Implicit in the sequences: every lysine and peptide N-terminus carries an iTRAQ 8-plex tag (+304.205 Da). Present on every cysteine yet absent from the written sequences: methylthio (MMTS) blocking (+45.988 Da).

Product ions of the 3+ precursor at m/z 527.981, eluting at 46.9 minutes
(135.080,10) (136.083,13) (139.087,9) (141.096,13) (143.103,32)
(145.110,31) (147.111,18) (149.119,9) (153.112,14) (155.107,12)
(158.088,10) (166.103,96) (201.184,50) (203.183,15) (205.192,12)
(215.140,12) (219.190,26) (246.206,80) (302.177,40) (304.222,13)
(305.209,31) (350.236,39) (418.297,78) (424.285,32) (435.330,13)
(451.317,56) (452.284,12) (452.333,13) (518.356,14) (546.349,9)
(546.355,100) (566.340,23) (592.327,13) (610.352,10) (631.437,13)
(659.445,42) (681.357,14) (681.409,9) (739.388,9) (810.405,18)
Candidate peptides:
#1 LQLLEDDK, 99%
Modifications: only the fixed ones | Chemical formula: C56[13C]14H120N16[15N]2O22 | Monoisotopic mass: 1580.9235 Da | Matched intensity: 32% | Bonds covered: 6 of 7 | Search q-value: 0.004 | Protein: Poly [ADP-ribose] polymerase 1 (PARP1, P09874) | Position in protein: 572-579 | Species: Homo sapiens
Annotated peaks: {"418.297": "b1", "451.317": "y1", "518.356": "a2", "546.355": "b2", "566.340": "y2", "631.437": "a3", "659.445": "b3", "810.405": "y4"}

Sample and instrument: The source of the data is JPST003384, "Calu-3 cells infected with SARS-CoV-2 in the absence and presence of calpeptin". Sampled organism(s): Homo sapiens. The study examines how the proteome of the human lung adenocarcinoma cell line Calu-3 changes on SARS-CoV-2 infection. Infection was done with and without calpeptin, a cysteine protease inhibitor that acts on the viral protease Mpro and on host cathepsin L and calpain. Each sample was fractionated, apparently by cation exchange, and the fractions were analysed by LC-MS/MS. The sample: strain: Calu-3; material: cells. Proteins were subjected to digestion with trypsin. Instrument = TripleTOF 5600.